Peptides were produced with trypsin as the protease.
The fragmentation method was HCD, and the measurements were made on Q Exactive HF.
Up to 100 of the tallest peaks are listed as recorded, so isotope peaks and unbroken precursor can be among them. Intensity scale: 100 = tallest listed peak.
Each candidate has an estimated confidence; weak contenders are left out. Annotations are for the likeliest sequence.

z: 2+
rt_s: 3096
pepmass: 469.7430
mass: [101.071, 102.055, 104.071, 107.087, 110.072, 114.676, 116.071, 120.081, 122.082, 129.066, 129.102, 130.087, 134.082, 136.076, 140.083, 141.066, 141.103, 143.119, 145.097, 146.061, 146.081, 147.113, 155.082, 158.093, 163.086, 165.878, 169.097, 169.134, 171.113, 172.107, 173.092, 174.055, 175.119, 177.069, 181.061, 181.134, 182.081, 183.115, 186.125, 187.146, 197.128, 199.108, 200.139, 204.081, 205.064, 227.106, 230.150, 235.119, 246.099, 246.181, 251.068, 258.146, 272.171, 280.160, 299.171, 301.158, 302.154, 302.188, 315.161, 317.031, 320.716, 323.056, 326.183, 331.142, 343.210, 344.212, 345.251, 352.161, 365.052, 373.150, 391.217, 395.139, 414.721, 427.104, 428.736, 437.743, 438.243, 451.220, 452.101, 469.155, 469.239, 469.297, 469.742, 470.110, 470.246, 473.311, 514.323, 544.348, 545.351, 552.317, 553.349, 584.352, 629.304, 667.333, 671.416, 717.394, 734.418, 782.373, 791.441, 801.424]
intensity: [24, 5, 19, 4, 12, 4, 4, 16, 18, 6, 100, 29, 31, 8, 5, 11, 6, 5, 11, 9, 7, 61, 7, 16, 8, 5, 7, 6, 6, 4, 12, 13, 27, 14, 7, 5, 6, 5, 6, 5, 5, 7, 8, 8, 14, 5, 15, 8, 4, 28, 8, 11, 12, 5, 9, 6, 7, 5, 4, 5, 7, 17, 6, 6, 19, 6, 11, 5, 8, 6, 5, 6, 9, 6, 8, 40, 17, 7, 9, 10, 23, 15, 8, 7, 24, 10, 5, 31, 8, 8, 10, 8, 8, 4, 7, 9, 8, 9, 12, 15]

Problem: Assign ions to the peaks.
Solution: 101.071 -> imm(Q), 129.102 -> y1-H2O, 130.087 -> y1-NH3, 141.066 -> b2-CH4SO, 147.113 -> y1, 177.069 -> a2, 205.064 -> b2, 246.181 -> y2, 299.171 -> int AQV, 331.142 -> b3-CH4SO, 345.251 -> y3, 395.139 -> b3, 437.743 -> precursor-CH4SO^2+, 438.243 -> precursor-CH4SO^2+ isotope, 469.742 -> precursor^2+, 473.311 -> y4, 544.348 -> y5, 545.351 -> y5 isotope, 629.304 -> b6-CH4SO, 717.394 -> y6-NH3, 734.418 -> y6, 791.441 -> y7

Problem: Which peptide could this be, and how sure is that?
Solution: M(ox)GW(kyn)AQVVK
Est. probability: 0.90
Runners-up: -

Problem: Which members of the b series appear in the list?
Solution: b2 and b3.

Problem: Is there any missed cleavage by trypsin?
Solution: Zero missed sites.

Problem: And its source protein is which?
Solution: Zinc finger CCHC domain-containing protein 3 (ZCCHC3, Q9NUD5), residues 38 to 45.